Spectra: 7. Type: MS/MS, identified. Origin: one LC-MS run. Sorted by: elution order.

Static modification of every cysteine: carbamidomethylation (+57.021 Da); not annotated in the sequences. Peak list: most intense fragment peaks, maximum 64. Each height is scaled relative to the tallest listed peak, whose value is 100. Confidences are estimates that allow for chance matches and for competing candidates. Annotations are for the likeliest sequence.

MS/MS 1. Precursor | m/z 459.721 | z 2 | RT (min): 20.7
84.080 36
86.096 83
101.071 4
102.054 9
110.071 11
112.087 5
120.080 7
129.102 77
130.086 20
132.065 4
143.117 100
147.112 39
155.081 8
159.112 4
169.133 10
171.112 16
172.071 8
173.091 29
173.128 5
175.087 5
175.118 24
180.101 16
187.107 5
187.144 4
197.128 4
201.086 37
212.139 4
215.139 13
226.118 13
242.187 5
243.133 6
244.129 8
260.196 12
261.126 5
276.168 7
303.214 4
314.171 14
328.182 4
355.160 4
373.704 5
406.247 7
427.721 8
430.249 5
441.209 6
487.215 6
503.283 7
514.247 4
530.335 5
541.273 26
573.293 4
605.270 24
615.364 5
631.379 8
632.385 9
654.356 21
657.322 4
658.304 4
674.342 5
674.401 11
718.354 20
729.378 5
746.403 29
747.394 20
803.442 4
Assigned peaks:
m/z 86.096: immonium L/I
m/z 102.054: immonium E
m/z 112.087: immonium R-NH3
m/z 173.091: a2
m/z 175.118: y1
m/z 201.086: b2
m/z 314.171: b3
m/z 427.721: prec-CH4SO^2
m/z 441.209: y4-NH3
m/z 541.273: y5-CH4SO
m/z 605.270: y5
m/z 654.356: y6-CH4SO
m/z 718.354: y6
Call: AEIM(ox)PGER [very likely, 90%]
Backbone bonds with an ion: 3 of 7; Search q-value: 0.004; Order taken from the database: A1-E2, M4-E7
Likely also present: GIDKNEIK, charge 2, m/z 458.76; its peaks: y1 147.112, b2 171.112, y2 260.196, y4 503.283, y5 631.379, b6 657.322, y6 746.403

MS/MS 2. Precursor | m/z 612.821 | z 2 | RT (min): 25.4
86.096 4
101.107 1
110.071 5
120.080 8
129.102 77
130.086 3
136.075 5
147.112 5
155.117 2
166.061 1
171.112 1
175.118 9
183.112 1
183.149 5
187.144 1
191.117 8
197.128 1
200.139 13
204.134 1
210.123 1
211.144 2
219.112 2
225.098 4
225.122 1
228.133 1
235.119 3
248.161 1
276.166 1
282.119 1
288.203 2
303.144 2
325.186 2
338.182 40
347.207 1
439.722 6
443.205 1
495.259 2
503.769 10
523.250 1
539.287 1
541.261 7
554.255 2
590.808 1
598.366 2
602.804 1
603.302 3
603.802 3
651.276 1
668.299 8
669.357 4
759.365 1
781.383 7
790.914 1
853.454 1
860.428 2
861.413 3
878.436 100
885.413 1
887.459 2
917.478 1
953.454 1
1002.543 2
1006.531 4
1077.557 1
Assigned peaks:
m/z 86.096: immonium L/I
m/z 101.107: immonium K
m/z 120.080: immonium F
m/z 136.075: immonium Y
m/z 175.118: y1
m/z 183.149: internal PI-CO
m/z 191.117: a2
m/z 200.139: internal AK
m/z 211.144: internal PI
m/z 219.112: b2
m/z 228.133: internal IN
m/z 325.186: internal PIN
m/z 338.182: y2
m/z 347.207: b3
m/z 439.722: y7^2
m/z 495.259: y8-NH3^2
m/z 503.769: y8^2
m/z 539.287: y9^2
m/z 541.261: internal PINTD
m/z 554.255: y4
m/z 651.276: y5-NH3
m/z 668.299: y5
m/z 781.383: y6
m/z 860.428: y7-H2O
m/z 861.413: y7-NH3
m/z 878.436: y7
m/z 887.459: b8
m/z 1006.531: y8
Call: FAKPINTDYR [near certain, 99%]
Backbone bonds with an ion: 8 of 9; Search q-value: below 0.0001; Order taken from the database: T7-D8

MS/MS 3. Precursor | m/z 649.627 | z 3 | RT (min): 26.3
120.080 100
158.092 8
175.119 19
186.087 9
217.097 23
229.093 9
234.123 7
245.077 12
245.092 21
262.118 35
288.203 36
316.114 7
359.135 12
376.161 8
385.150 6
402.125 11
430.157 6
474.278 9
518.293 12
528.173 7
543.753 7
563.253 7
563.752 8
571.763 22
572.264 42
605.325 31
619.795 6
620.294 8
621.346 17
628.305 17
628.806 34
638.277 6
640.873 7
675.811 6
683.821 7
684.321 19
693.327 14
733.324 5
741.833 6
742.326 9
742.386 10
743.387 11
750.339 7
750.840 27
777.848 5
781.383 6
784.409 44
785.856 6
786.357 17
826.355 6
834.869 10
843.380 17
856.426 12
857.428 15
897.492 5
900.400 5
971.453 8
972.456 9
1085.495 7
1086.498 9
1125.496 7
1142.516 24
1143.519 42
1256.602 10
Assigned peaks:
m/z 120.080: immonium F
m/z 158.092: y1-NH3
m/z 175.119: y1
m/z 186.087: internal NA
m/z 229.093: internal NN
m/z 234.123: a2
m/z 245.077: internal DE
m/z 245.092: b2-NH3
m/z 262.118: b2
m/z 288.203: y2
m/z 316.114: internal ADE
m/z 359.135: b3-NH3
m/z 376.161: b3
m/z 430.157: internal NADE
m/z 518.293: y4
m/z 563.253: y10-NH3^2
m/z 563.752: y10-NH3^2 iso1
m/z 571.763: y10^2
m/z 572.264: y10^2 iso1
m/z 605.325: y5
m/z 619.795: y11-NH3^2
m/z 620.294: y11-NH3^2 iso1
m/z 628.305: y11^2
m/z 628.806: y11^2 iso1
m/z 683.821: y12-H2O^2
m/z 684.321: y12-H2O^2 iso1
m/z 741.833: y13-NH3^2
m/z 742.386: y6
m/z 743.387: y6 iso1
m/z 750.339: y13^2
m/z 750.840: y13^2 iso1
m/z 785.856: y14^2
m/z 786.357: y14^2 iso1
m/z 856.426: y7
m/z 857.428: y7 iso1
m/z 971.453: y8
m/z 972.456: y8 iso1
m/z 1085.495: y9
m/z 1086.498: y9 iso1
m/z 1125.496: y10-NH3
m/z 1142.516: y10
m/z 1143.519: y10 iso1
Call: FNNADELGNDNHSTEIR as its M+1 isotope [very likely, 90%]
Backbone bonds with an ion: 13 of 16; Order taken from the database: F1-N2, D5-E6, T14-E15

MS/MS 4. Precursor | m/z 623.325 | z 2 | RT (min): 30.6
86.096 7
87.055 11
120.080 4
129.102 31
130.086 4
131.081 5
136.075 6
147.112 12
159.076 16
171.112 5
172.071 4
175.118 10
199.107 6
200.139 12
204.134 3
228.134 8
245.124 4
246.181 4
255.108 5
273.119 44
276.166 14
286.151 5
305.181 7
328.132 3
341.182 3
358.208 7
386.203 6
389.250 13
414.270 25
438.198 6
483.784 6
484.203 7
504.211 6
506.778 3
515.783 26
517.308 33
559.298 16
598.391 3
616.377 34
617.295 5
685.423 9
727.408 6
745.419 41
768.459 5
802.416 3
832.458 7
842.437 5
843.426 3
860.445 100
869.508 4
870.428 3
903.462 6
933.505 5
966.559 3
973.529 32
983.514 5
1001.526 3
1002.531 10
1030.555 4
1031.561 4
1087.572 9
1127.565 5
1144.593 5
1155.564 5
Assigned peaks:
m/z 86.096: immonium L/I
m/z 87.055: immonium N
m/z 131.081: a2
m/z 159.076: b2
m/z 172.071: internal GN
m/z 175.118: y1
m/z 200.139: internal NL-CO
m/z 228.134: internal NL
m/z 245.124: a3
m/z 255.108: b3-H2O
m/z 273.119: b3
m/z 276.166: y2
m/z 358.208: a4
m/z 386.203: b4
m/z 389.250: y3
m/z 484.203: b5-NH3
m/z 517.308: y4
m/z 616.377: y5
m/z 727.408: y6-H2O
m/z 745.419: y6
m/z 842.437: y7-H2O
m/z 843.426: y7-NH3
m/z 860.445: y7
m/z 973.529: y8
m/z 1087.572: y9
m/z 1127.565: y10-NH3
m/z 1144.593: y10
Call: TGNLDEVQITR [near certain, 99%]
Backbone bonds with an ion: 10 of 10; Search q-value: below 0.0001; Order taken from the database: none
Likely also present: GGVPTM(ox)SAIPAVK, charge 2, m/z 622.34; its peaks: y1 147.112, y2 246.181, y4 414.270, y6 598.391, y7 685.423, y8 832.458, y9 933.505, y10 1030.555

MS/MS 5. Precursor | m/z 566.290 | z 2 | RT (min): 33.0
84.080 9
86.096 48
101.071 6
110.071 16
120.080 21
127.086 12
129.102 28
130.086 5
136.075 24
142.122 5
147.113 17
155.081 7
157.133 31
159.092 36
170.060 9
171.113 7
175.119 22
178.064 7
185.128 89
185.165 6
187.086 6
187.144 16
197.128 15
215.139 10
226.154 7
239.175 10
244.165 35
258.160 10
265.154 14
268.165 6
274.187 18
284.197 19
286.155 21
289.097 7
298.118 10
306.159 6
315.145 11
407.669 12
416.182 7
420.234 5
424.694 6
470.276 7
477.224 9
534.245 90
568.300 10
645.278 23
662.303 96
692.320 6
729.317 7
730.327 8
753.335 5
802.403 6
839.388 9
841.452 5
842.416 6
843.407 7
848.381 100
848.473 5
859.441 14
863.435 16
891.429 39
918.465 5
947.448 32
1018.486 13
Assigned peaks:
m/z 86.096: immonium L/I
m/z 101.071: immonium Q
m/z 157.133: a2
m/z 159.092: immonium W
m/z 171.113: internal AV
m/z 175.119: y1
m/z 185.128: b2
m/z 258.160: internal VW-CO
m/z 284.197: b3
m/z 286.155: internal VW
m/z 306.159: y2
m/z 315.145: internal WQ
m/z 416.182: y7-NH3^2
m/z 424.694: y7^2
m/z 470.276: b4
m/z 477.224: y4
m/z 534.245: y5
m/z 645.278: y6-NH3
m/z 662.303: y6
m/z 848.381: y7
m/z 947.448: y8
m/z 1018.486: y9
Call: LAVWQGGNMR [near certain, 99%]
Backbone bonds with an ion: 8 of 9; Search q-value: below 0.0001; Order taken from the database: G7-N8

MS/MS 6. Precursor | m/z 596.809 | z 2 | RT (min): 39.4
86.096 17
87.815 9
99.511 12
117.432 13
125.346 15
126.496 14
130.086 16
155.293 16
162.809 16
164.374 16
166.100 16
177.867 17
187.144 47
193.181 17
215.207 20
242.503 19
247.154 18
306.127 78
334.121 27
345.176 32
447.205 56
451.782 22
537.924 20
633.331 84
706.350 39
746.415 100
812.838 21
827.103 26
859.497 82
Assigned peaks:
m/z 86.096: immonium L/I
m/z 306.127: a2
m/z 334.121: b2
m/z 345.176: internal SSIG
m/z 447.205: b3
m/z 633.331: y6
m/z 746.415: y7
m/z 859.497: y8
Call: M(ox)WLINSSIGR [very likely, 90%]
Backbone bonds with an ion: 3 of 9; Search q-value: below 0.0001; Order taken from the database: M1-W2, N5-R10

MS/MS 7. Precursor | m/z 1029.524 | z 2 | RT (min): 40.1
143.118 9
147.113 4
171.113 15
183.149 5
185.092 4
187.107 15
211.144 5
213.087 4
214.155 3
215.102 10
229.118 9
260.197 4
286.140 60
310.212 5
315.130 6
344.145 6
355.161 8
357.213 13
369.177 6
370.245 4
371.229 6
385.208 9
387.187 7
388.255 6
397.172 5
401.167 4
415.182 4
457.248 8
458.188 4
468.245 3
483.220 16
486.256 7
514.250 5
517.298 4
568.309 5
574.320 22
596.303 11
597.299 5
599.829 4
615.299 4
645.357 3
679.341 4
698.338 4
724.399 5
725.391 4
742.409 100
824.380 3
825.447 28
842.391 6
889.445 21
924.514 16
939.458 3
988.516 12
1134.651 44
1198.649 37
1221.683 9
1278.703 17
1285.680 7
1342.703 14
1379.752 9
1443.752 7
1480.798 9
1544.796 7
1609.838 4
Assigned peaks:
m/z 143.118: a2
m/z 147.113: y1
m/z 171.113: b2
m/z 183.149: internal PI-CO
m/z 185.092: internal SP
m/z 187.107: internal DV-CO
m/z 211.144: internal PI
m/z 215.102: internal DV
m/z 229.118: internal LD
m/z 260.197: y2
m/z 286.140: b3
m/z 310.212: internal PIV
m/z 315.130: internal GEQ
m/z 344.145: internal DVE
m/z 355.161: internal PAGE
m/z 357.213: a4
m/z 370.245: y3-H2O
m/z 371.229: y3-NH3
m/z 385.208: b4
m/z 388.255: y3
m/z 457.248: internal PIVM(ox)
m/z 483.220: internal PAGEQ
m/z 486.256: a5
m/z 514.250: b5
m/z 517.298: y4
m/z 574.320: y5
m/z 596.303: internal PAGEQI
m/z 599.829: y11^2
m/z 615.299: b6
m/z 645.357: y6
m/z 698.338: b7-H2O
m/z 724.399: y7-H2O
m/z 742.409: y7
m/z 825.447: y8-CH4SO
m/z 842.391: b9-H2O
m/z 889.445: y8
m/z 924.514: y9-CH4SO
m/z 988.516: y9
m/z 1134.651: y11-CH4SO
m/z 1198.649: y11
m/z 1221.683: y12-CH4SO
m/z 1278.703: y13-CH4SO
m/z 1285.680: y12
m/z 1342.703: y13
m/z 1379.752: y14-CH4SO
m/z 1443.752: y14
m/z 1480.798: y15-CH4SO
m/z 1544.796: y15
m/z 1609.838: y16-CH4SO
Call: GLDVETTGSPIVM(ox)PAGEQIK [near certain, 99%]
Backbone bonds with an ion: 17 of 19; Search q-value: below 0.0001; Order taken from the database: G1-L2, P10-I11

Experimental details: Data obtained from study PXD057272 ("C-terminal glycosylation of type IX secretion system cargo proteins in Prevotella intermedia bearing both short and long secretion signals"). Sample origin: Prevotella intermedia ATCC 25611 = DSM 20706. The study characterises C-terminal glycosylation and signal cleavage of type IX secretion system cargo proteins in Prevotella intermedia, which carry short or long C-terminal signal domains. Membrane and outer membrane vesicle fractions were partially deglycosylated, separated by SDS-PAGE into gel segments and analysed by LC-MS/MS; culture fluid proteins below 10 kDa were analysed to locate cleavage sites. Conditions of this sample: strain: ATCC 25611; medium: brain-heart infusion and tryptic soy broth with hemin, vitamin K and cysteine; time: 24 h growth. Protease used: trypsin. The spectra were recorded on Orbitrap Fusion Lumos.